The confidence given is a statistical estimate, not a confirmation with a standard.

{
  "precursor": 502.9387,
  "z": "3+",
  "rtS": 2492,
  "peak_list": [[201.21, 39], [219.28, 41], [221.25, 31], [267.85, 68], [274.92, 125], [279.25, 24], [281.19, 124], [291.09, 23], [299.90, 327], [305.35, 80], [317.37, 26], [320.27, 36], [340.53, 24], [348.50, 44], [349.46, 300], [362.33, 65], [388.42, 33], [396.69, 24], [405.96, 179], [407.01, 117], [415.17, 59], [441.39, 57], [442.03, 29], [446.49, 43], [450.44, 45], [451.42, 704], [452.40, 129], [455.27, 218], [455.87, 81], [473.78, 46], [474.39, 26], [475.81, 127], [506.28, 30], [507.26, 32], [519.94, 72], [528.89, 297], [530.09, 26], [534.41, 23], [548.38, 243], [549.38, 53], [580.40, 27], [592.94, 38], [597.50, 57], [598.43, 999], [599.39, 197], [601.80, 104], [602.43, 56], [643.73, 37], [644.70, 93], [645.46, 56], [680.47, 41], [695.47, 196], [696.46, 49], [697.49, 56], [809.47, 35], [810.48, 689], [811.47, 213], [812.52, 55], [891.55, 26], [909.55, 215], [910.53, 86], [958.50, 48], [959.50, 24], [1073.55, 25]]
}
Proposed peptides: {"[+304.2054]-GEGFDVM[+15.9949]K[+304.2054]": "99%"}
Modified residues: an iTRAQ 8-plex tag on the N-terminus, oxidation on M7 and an iTRAQ 8-plex tag on K8 | Monoisotopic mass: 1505.8009 Da | Error: -4.4 ppm | Cleavages seen: 6 of 7 | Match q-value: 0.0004
Explained peaks:
y2 598.43
y1 451.42
b5 810.48
y2 2+ 299.90
y3 2+ 349.46
b7 2+ 528.89
b3 548.38
b6 2+ 455.27
b6 909.55
b5 iso1 811.47
y2 iso1 599.39
b4 695.47
b5 2+ 405.96
y1 iso1 452.40
b3 2+ 274.92
b6 iso1 910.53
b1 362.33
y3 697.49
b3 iso1 549.38
b4 iso1 696.46
y3-NH3 680.47
y2-H2O 580.40
b6-H2O 891.55

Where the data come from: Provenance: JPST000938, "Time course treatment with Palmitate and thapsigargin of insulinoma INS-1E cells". Organism of origin: Rattus rattus. Experimental condition: material: INS-1E insulinoma cells; strain: INS-1E. For digestion, trypsin was used. Precursors were fragmented using CID; instrument: LTQ Orbitrap Velos. Low-resolution MS/MS; allow 0.5 m/z on fragment masses.